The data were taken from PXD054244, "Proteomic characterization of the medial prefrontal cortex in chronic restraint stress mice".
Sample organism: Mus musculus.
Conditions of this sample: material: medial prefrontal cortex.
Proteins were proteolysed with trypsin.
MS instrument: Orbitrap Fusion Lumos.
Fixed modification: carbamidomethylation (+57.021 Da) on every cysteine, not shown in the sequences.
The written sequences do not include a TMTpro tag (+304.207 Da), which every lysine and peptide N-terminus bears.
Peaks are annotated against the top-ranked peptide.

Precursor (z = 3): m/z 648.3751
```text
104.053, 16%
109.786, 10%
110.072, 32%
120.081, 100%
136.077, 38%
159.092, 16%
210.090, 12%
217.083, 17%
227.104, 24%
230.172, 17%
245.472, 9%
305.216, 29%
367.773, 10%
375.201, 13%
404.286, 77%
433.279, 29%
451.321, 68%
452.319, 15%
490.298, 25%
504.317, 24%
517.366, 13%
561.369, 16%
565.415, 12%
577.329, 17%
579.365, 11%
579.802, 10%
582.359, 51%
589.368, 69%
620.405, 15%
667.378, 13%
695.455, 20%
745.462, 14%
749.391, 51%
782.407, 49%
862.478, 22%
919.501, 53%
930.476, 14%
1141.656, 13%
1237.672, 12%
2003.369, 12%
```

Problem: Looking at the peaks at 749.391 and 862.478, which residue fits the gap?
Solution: gap=113.087; residue=leucine or isoleucine (L/I); residue mass=113.084

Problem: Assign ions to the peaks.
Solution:
451.32 → y1 +K
582.36 → y2 +M
695.46 → y3 +I
433.28 → b1 +Q
490.30 → b2 +G
589.37 → b3 +V
749.39 → b4 +C
862.48 → b5 +I
919.50 → b6 +G
561.37 → a3
104.05 → imm M
305.22 → intact tag

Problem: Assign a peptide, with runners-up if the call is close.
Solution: QGVCIGLSEIMK (near certain)